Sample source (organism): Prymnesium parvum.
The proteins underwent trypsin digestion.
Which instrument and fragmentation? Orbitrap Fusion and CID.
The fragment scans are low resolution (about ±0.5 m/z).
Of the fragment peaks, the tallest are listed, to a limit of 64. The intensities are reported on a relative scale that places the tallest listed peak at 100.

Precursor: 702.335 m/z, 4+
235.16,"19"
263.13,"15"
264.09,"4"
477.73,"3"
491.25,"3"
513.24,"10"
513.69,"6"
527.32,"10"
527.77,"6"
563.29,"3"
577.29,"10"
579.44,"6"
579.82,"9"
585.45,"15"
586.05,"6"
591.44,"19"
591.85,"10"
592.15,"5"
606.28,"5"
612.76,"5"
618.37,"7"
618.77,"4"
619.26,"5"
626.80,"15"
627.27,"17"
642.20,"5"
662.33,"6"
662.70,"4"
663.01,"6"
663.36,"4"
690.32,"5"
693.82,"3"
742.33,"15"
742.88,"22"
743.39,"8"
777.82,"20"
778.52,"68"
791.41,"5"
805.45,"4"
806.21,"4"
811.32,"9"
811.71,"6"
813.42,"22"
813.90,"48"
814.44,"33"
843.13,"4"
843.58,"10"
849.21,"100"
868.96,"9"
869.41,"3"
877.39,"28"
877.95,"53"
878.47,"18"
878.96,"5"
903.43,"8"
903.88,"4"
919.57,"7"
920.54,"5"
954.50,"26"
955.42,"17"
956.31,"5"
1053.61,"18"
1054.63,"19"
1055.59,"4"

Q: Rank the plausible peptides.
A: VYLDKGDYVQAASNAASELYGYGHSK [99%]

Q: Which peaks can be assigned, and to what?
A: a2+ 235.16, b2+ 263.13, b4+ 491.25, b9++ or y9++ 527.32, y17+++ 585.45, b11++ 626.80, y14++ 742.33, y15++ 777.82, b7+ 791.41, y7+ or y23+++ 811.32, y16++ 813.42, y24+++ 849.21, y17++ or b17++ 877.39, y25+++ 903.43, b8+ 954.50, b8+ iso1 955.42, y9+ or b9+ 1053.61

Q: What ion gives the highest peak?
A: At m/z 849.21 the ion is y24+++, which denotes the last 24 residues (LDKGDYVQAASNAASELYGYGHSK), charge 3+.

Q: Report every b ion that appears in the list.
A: b2, b4, b7, b8 and b11.

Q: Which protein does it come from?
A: Uncharacterized protein (AB1Y20_011375, A0AB34IPZ0), residues 252 to 277.